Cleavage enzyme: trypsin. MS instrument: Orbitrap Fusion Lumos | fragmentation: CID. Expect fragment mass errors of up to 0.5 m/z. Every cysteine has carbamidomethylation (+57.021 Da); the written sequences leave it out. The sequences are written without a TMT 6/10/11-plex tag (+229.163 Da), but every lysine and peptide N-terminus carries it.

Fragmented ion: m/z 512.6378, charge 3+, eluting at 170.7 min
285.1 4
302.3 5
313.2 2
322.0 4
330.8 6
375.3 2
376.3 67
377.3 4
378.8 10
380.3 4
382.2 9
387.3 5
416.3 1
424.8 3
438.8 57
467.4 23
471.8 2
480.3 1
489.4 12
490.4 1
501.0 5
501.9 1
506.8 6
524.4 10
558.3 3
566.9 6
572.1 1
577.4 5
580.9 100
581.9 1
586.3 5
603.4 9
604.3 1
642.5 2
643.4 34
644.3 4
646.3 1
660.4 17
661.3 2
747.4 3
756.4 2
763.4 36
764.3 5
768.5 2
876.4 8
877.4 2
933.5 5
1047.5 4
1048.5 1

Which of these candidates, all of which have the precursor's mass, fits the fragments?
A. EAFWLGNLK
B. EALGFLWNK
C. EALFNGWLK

EAFWLGNLK, listed as A. Matches among the b and y ions: 13 for A, 3 for B and 3 for C.

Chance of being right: 99%
Annotated peaks: y3(2+) = 302.3 | y4(2+) = 330.8 | y1 = 376.3 | y1+i = 377.3 | b4(2+) = 382.2 | y5(2+) = 387.3 | b5(2+) = 438.8 | b6(2+) = 467.4 | y2 = 489.4 | y2+i = 490.4 | parent-H2O(3+) = 506.8 | b7(2+) = 524.4 | b3 = 577.4 | b8(2+) = 580.9 | y3-NH3 = 586.3 | y3 = 603.4 | y3+i = 604.3 | y4-NH3 = 643.4 | y4-NH3+i = 644.3 | y4 = 660.4 | y4+i = 661.3 | b4 = 763.4 | b4+i = 764.3 | b5 = 876.4 | b5+i = 877.4 | b6 = 933.5 | b7 = 1047.5 | b7+i = 1048.5